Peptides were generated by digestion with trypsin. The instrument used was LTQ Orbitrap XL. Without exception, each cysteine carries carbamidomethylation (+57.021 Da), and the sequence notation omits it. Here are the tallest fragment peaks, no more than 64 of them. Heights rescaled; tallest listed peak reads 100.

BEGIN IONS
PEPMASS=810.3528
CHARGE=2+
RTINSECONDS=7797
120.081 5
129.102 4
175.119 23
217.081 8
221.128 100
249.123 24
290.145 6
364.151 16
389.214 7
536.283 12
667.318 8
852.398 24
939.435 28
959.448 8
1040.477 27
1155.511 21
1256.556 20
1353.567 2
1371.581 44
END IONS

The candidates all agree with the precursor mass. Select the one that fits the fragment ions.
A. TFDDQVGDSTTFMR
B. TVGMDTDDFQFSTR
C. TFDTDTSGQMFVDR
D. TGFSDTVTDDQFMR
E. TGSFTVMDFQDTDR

Best fit: C
How many b and y ions match? 5 for A, 1 for B, 13 for C, 1 for D and 2 for E.

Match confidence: confident, 99%
What each peak is: y1 +R at 175.119 | y2 +D at 290.145 | y3 +V at 389.214 | y4 +F at 536.283 | y5 +M at 667.318 | y7 +GQ at 852.398 | y8 +S at 939.435 | y9 +T at 1040.477 | y10 +D at 1155.511 | y11 +T at 1256.556 | y12 +D at 1371.581 | b2 +TF at 249.123 | b3 +D at 364.151 | y12-H2O at 1353.567 | a2 at 221.128 | DT internal at 217.081 | F immonium at 120.081